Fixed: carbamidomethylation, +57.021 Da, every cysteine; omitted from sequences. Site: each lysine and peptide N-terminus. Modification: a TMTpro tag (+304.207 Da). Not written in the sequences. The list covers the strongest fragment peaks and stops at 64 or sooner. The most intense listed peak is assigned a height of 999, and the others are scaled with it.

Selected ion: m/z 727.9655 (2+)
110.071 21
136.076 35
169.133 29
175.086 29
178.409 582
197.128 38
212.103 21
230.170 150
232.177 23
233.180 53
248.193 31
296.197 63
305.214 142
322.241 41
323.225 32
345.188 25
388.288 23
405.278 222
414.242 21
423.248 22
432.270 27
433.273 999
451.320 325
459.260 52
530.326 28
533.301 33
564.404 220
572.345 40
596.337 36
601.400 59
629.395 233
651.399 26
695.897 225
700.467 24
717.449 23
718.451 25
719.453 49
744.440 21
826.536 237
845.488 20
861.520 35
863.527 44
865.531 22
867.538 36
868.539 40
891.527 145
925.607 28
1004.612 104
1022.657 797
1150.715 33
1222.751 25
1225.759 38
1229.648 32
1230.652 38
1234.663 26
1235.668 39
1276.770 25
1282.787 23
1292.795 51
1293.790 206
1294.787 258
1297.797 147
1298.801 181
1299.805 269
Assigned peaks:
m/z 136.076: Y immonium
m/z 169.133: int. PV-28
m/z 197.128: int. PV
m/z 296.197: int. PVV
m/z 305.214: tag ion
m/z 405.278: a1
m/z 433.273: b1
m/z 451.320: y1
m/z 459.260: int. PVVY
m/z 530.326: b2
m/z 564.404: y2
m/z 572.345: int. PVVYL
m/z 601.400: a3
m/z 629.395: b3
m/z 719.453: p-17^2
m/z 826.536: y4
m/z 863.527: a5
m/z 891.527: b5
m/z 925.607: y5
m/z 1004.612: b6
m/z 1022.657: y6
Leading candidate: QPVVYLK - 80%; else other - 20%
Observed mass: 1453.916 Da

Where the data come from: The sample comes from Homo sapiens. The sample: strain: HCT116; material: cell lysate; extract: soluble fraction after 48-58 °C heat gradient; multiplexed treatments: water control, O-acetyl-ADP-ribose, ADP-ribose, nicotinamide, NAD, AMP (1 mM each). Proteolytic enzyme: trypsin. MS2 spectra: HCD, acquired on Orbitrap Fusion Lumos.